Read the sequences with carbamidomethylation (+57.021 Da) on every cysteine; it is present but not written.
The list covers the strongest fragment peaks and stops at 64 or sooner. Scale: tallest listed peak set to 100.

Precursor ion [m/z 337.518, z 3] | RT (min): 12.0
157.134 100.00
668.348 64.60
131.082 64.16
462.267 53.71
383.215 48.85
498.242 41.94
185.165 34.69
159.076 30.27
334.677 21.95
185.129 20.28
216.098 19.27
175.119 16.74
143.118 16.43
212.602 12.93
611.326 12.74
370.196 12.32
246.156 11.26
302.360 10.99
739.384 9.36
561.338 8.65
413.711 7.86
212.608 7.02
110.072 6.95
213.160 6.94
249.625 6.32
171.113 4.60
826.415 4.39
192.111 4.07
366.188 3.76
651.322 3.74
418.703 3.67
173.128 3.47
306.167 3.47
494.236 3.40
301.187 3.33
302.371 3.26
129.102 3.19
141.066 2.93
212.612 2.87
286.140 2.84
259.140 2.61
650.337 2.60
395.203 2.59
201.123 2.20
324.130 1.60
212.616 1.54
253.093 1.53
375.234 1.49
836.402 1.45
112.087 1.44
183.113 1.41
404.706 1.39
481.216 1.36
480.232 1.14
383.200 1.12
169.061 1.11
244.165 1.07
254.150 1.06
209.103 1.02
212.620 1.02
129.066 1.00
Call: ALSAGLDHAR
Assignment confidence: 50%
Lower-ranked matches: AISAGLDHAR, probability 50%
Identified fragments for the first candidate: imm. H (110.072) | imm. R-NH3 (112.087) | int AG (129.066) | int SA-CO (131.082) | int SA-H2O (141.066) | int GL-CO (143.118) | a2 (157.134) | int SA (159.076) | int GL (171.113) | int LS-CO (173.128) | y1 (175.119) | int LS-H2O (183.113) | b2 (185.129) | y3²⁺ (192.111) | int LS (201.123) | int HA (209.103) | int SAG (216.098) | a3 (244.165) | y2 (246.156) | y4²⁺ (249.625) | int DH (253.093) | b3-H2O (254.150) | int GLD (286.140) | y5²⁺ (306.167) | int DHA (324.130) | y6²⁺ (334.677) | y3-NH3 (366.188) | y7²⁺ (370.196) | b8²⁺ (383.200) | y3 (383.215) | y8-H2O²⁺ (404.706) | y8²⁺ (413.711) | y4-H2O (480.232) | y4-NH3 (481.216) | y4 (498.242) | y5 (611.326) | y6-H2O (650.337) | y6-NH3 (651.322) | y6 (668.348) | y7 (739.384) | y8 (826.415)

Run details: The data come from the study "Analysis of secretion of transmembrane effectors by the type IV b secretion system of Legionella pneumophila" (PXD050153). Material from Legionella pneumophila was analysed. Proteins were cut into peptides with trypsin. Tandem mass spectra were obtained on Q Exactive by means of HCD fragmentation.